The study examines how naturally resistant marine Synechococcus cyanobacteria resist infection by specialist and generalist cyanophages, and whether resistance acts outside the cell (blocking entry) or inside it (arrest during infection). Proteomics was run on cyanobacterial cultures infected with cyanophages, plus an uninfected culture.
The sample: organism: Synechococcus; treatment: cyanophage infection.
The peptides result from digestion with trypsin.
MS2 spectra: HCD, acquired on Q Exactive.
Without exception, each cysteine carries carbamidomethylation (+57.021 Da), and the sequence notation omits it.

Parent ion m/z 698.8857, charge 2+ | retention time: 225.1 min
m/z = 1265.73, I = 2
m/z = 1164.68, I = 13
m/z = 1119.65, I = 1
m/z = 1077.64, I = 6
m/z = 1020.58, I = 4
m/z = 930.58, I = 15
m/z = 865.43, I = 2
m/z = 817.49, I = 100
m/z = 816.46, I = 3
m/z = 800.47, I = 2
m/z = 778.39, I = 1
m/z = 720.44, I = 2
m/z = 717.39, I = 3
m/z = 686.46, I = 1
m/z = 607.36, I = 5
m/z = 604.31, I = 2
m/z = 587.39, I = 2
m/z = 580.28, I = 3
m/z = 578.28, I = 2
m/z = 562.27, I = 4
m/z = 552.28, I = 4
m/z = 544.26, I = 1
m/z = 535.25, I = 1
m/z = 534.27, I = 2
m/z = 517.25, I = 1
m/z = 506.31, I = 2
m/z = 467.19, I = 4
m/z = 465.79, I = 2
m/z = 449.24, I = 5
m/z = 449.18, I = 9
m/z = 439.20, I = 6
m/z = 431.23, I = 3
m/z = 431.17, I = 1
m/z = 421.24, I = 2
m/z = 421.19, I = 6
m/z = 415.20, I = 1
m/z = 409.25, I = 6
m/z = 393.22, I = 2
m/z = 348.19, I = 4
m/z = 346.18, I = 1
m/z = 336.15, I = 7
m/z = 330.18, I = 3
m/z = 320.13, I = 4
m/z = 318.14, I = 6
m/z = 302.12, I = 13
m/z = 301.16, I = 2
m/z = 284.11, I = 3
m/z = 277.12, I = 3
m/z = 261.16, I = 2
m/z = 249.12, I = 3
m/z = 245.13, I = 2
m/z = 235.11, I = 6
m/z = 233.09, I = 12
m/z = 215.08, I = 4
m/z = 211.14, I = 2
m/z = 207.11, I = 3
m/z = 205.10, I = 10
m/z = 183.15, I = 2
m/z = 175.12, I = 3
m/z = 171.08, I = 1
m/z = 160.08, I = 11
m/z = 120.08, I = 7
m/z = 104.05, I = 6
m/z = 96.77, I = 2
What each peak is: {"immonium M": 104.05, "immonium F": 120.08, "y1": 175.12, "int LP-CO": 183.15, "a2": 205.10, "int SF-CO": 207.11, "int LP": 211.14, "b2-H2O": 215.08, "b2": 233.09, "int SF": 235.11, "int FL": 261.16, "b3-H2O": 302.12, "int TSF-H2O": 318.14, "b3": 320.13, "int SFL-H2O": 330.18, "int TSF": 336.15, "int SFL": 348.19, "y3": 393.22, "y7++": 409.25, "a4": 439.20, "b4-H2O": 449.18, "int TSFL": 449.24, "y8++": 465.79, "b4": 467.19, "y4": 506.31, "a5": 552.28, "b5-H2O": 562.27, "b5": 580.28, "y5": 607.36, "y6": 720.44, "y7-NH3": 800.47, "y7": 817.49, "y8": 930.58, "y9": 1077.64, "y10": 1164.68, "y11": 1265.73}
Peptide call: MTSFLPITLFAR (confident, 99%)
Calculated monoisotopic mass: 1395.7584 Da
Precursor error: -1.1 ppm
Cleavages seen: 10 of 11
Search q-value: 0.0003
Neutral mass: 1395.757 Da
Specificity: one end was not made by the enzyme